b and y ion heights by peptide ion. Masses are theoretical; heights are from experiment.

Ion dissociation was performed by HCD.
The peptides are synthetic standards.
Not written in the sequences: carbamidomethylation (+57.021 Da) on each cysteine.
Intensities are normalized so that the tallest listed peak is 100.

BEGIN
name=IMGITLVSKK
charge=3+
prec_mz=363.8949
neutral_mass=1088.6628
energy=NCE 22
Ion m/z    Abund %    Annotation
147.113    5          y1+
231.158    6          y4++
245.132    11         b2+
275.208    3          y2+
287.700    2          y5++
302.153    7          b3+
338.224    13         y6++
362.240    25         y3+
394.766    6          y7++
415.237    2          b4+
423.276    93         y8++
461.308    37         y4+
488.797    100        y9++
516.285    7          b5+
574.392    17         y5+
629.369    3          b6+
675.440    43         y6+
788.524    3          y7+
845.545    12         y8+
END

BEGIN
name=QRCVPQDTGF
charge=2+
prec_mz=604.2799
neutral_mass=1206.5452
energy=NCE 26
Ion m/z    Abund %    Annotation
166.086    35         y1+
223.108    24         y2+
324.155    15         y3+
442.706    10         b7++
493.230    36         b8++
521.740    22         b9++
544.266    100        b4+
664.294    80         y6+
769.377    25         b6+
884.404    38         b7+
985.452    14         b8+
1042.474   16         b9+
END

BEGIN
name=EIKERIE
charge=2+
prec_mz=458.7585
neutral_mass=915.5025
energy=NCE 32
Ion m/z    Abund %    Annotation
148.060    9          y1+
243.134    2          b2+
261.145    4          y2+
328.690    4          b5++
337.695    34         y5++
385.232    11         b6++
394.237    13         y6++
417.246    27         y3+
500.271    4          b4+
546.288    83         y4+
656.373    4          b5+
674.383    100        y5+
769.457    1          b6+
787.467    3          y6+
END

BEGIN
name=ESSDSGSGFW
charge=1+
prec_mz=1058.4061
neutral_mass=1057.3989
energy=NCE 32
Ion m/z    Abund %    Annotation
205.097    100        y1+
217.082    26         b2+
352.166    86         y2+
419.141    18         b4+
506.173    13         b5+
553.241    10         y5+
563.194    20         b6+
650.226    18         b7+
707.248    45         b8+
854.316    24         b9+
END

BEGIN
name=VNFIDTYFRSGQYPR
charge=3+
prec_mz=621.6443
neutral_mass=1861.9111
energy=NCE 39
Ion m/z    Abund %    Annotation
175.119    38         y1+
214.119    62         b2+
272.172    17         y2+
361.187    9          b3+
432.228    4          y7++
435.235    6          y3+
505.762    9          y8++
563.294    3          y4+
578.793    3          b9++
587.294    12         y9++
620.315    13         y5+
637.817    100        y10++
695.331    63         y11++
707.347    24         y6+
751.873    33         y12++
825.407    40         y13++
882.429    21         y14++
END

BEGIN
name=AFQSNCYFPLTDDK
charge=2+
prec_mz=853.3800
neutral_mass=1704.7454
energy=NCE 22
Ion m/z    Abund %    Annotation
219.113    8          b2+
262.140    11         y2+
347.171    13         b3+
377.167    13         y3+
478.214    20         y4+
548.246    5          b5+
688.351    100        y6+
744.327    35         y12++
817.861    5          y13++
835.420    35         y7+
871.340    5          b7+
998.483    16         y8+
1018.409   22         b8+
1158.514   18         y9+
1359.589   37         y11+
1487.647   5          y12+
END

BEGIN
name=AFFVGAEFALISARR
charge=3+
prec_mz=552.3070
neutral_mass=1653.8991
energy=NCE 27
Ion m/z    Abund %    Annotation
175.119    2          y1+
219.113    30         b2+
366.181    18         b3+
465.250    2          b4+
467.285    2          y8++
531.806    3          y9++
567.325    7          y10++
595.836    100        y11++
645.370    60         y12++
718.904    94         y13++
792.438    2          y14++
END

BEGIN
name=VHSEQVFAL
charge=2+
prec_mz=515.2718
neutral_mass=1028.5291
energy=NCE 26
Ion m/z    Abund %    Annotation
132.102    32         y1+
203.139    47         y2+
237.135    3          b2+
291.138    4          b5++
324.167    1          b3+
340.672    14         b6++
350.207    7          y3+
414.206    17         b7++
449.725    5          b8++
453.209    3          b4+
581.268    27         b5+
680.336    100        b6+
827.405    61         b7+
898.442    38         b8+
END

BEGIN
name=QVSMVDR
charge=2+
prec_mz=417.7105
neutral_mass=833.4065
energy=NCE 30
Ion m/z    Abund %    Annotation
175.119    24         y1+
228.134    4          b2+
260.631    2          y4++
290.146    16         y2+
304.147    1          y5++
389.214    44         y3+
520.255    18         y4+
607.287    100        y5+
706.355    7          y6+
END

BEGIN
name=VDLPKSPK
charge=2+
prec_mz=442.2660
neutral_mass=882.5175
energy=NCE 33
Ion m/z    Abund %    Annotation
147.113    21         y1+
215.103    42         b2+
244.166    25         y2+
277.171    2          b5++
278.676    14         y5++
328.187    3          b3+
331.198    35         y3+
335.218    16         y6++
392.732    6          y7++
459.293    7          y4+
556.345    100        y5+
640.366    4          b6+
669.429    25         y6+
737.419    2          b7+
784.456    34         y7+
END

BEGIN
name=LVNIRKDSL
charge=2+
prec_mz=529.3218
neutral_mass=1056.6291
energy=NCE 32
Ion m/z    Abund %    Annotation
132.102    7          y1+
213.160    17         b2+
219.134    5          y2+
327.203    5          b3+
420.259    9          b7++
423.246    25         y7++
462.256    4          y4+
463.775    9          b8++
472.780    56         y8++
596.388    2          b5+
618.357    12         y5+
724.483    4          b6+
731.441    12         y6+
839.510    7          b7+
845.484    100        y7+
926.542    4          b8+
944.552    22         y8+
END

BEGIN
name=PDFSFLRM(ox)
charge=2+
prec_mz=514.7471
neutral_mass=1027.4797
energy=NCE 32
Ion m/z    Abund %    Annotation
166.053    21         y1+
213.087    100        b2+
322.154    9          y2+
360.155    16         b3+
432.224    3          b7++
435.238    12         y3+
447.187    5          b4+
582.307    23         y4+
669.339    49         y5+
816.407    66         y6+
863.441    3          b7+
931.434    67         y7+
END

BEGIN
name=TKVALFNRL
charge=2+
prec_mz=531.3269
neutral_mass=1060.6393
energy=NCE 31
Ion m/z    Abund %    Annotation
230.150    33         b2+
329.218    21         b3+
400.255    4          b4+
402.246    4          y3+
480.803    7          y8++
513.340    2          b5+
549.314    20         y4+
662.398    24         y5+
733.436    80         y6+
832.504    100        y7+
END